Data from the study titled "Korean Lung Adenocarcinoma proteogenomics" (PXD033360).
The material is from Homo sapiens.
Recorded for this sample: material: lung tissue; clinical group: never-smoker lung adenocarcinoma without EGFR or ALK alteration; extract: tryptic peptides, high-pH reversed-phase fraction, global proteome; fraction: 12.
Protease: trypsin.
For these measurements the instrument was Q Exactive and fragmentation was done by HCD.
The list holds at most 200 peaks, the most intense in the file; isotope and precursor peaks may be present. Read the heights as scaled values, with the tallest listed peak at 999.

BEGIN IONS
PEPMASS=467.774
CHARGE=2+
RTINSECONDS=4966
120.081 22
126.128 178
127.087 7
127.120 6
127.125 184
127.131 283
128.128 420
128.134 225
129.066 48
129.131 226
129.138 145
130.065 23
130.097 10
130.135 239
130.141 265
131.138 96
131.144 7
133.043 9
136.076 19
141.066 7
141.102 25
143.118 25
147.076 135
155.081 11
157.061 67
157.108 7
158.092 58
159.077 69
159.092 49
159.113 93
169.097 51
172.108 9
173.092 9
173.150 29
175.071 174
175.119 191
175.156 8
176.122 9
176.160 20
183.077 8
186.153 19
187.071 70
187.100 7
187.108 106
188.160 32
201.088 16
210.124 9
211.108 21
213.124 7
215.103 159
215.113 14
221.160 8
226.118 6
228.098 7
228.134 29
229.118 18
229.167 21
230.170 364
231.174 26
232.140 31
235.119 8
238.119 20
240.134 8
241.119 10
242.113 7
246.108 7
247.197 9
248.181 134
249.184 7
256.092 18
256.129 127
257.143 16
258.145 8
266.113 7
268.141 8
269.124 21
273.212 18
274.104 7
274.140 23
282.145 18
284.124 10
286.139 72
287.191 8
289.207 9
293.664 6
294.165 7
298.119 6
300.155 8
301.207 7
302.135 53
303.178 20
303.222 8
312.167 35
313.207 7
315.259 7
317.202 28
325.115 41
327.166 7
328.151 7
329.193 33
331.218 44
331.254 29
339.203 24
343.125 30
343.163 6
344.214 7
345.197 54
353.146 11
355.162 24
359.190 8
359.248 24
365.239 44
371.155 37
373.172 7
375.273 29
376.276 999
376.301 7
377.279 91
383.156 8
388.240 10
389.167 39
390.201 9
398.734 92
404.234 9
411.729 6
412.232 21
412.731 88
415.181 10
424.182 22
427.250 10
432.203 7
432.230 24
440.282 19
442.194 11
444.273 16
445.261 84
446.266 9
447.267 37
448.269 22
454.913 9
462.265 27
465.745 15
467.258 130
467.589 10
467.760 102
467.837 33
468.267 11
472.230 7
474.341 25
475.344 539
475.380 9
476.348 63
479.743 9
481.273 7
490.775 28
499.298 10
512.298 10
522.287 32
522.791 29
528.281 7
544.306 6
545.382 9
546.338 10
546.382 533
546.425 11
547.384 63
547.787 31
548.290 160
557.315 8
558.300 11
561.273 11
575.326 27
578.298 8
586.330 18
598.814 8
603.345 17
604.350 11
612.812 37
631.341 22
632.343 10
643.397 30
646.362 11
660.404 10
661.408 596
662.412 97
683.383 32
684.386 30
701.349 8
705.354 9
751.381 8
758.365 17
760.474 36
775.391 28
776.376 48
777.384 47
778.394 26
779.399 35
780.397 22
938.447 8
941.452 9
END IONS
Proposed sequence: SSVDAVK(tmt)
Assignment confidence: 95%
Calculated monoisotopic mass: 933.5334 Da | Bond coverage: 5 of 6 | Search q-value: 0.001 | Species: Homo sapiens
Peak annotations: y1 at 376.276 | y4 at 661.408 | y2 at 475.344 | y3 at 546.382 | reporter ion at 128.128 | intact tag at 230.170 | reporter ion at 127.131 | reporter ion at 130.141 | reporter ion at 130.135 | reporter ion at 129.131 | reporter ion at 128.134 | reporter ion at 127.125 | reporter ion at 126.128 | b2 at 175.071 | int VD at 215.103 | reporter ion at 129.138 | a2 at 147.076 | b3-H2O at 256.129 | int SV at 187.108 | y4 iso1 at 662.412 | reporter ion at 131.138 | int SV-CO at 159.113 | y1 iso1 at 377.279 | int VDA at 286.139 | int DA at 187.071 | int DA-CO at 159.077 | b2-H2O at 157.061 | y2 iso1 at 476.348 | y3 iso1 at 547.384 | int SVD at 302.135 | int SV-H2O at 169.097 | b4 at 389.167 | b4-H2O at 371.155 | y5 at 760.474 | y4-H2O at 643.397 | intact tag iso1 at 231.174 | y1-NH3 at 359.248 | b3 at 274.140 | b5-H2O at 442.194 | int SVD-H2O at 284.124 | reporter ion at 131.144 | int SVDA at 373.172 | reporter ion at 127.120